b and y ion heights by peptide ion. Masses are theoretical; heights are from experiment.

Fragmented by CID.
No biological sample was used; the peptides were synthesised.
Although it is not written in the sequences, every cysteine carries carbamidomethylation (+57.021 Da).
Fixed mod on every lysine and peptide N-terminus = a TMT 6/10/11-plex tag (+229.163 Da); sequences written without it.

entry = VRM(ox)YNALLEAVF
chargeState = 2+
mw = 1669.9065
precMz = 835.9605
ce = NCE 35
mass/charge	int	Annotation
547.305	5.0	b7²⁺
603.847	9.0	b8²⁺
668.368	28.0	b9²⁺
671.845	37.0	y11²⁺
703.887	100.0	b10²⁺
753.421	69.0	b11²⁺
762.440	2.0	y7
795.438	3.0	b4
980.518	1.0	b6
1093.603	4.0	b7
1206.687	3.0	b8
1335.729	2.0	b9
1342.682	2.0	y11
1406.766	2.0	b10
//

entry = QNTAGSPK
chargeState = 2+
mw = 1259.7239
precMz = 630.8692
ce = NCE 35
mass/charge	int	Annotation
358.229	55.0	b1
376.276	21.0	y1
472.272	20.0	b2
473.328	100.0	y2
560.361	12.0	y3
573.319	38.0	b3
644.357	20.0	b4
688.419	32.0	y5
701.378	23.0	b5
788.410	51.0	b6
789.467	37.0	y6
885.463	9.0	b7
903.510	54.0	y7
//

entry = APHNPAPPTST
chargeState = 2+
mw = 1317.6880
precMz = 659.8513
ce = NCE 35
mass/charge	int	Annotation
301.207	2.0	b1
373.711	1.0	b5²⁺
405.198	3.0	y4
409.230	6.0	b6²⁺
457.756	5.0	b7²⁺
502.251	99.0	y5
535.319	10.0	b3
556.806	7.0	b9²⁺
573.288	2.0	y6
600.322	8.0	b10²⁺
649.362	13.0	b4
670.341	5.0	y7
746.415	1.0	b5
784.384	4.0	y8
817.452	100.0	b6
914.505	2.0	b7
1018.495	2.0	y10
//

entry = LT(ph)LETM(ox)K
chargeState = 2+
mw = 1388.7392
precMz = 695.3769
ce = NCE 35
mass/charge	int	Annotation
343.254	38.0	b1
376.276	10.0	y1
377.204	3.0	y4²⁺
433.746	2.0	y5²⁺
523.311	7.0	y2
524.268	100.0	b2
624.359	30.0	y3
637.352	82.0	b3
753.401	24.0	y4
766.395	22.0	b4
866.485	80.0	y5
867.443	41.0	b5
1014.478	2.0	b6
1047.500	68.0	y6
//

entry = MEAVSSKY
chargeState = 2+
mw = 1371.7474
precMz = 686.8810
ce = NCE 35
mass/charge	int	Annotation
357.205	2.0	y4²⁺
361.211	25.0	b1
406.739	7.0	y5²⁺
442.258	3.0	y6²⁺
490.253	62.0	b2
506.779	36.0	y7²⁺
539.339	26.0	y2
561.290	57.0	b3
596.344	100.0	b7²⁺
626.371	26.0	y3
660.359	57.0	b4
713.403	67.0	y4
747.391	19.0	b5
812.472	39.0	y5
834.423	5.0	b6
883.509	58.0	y6
1012.551	48.0	y7
//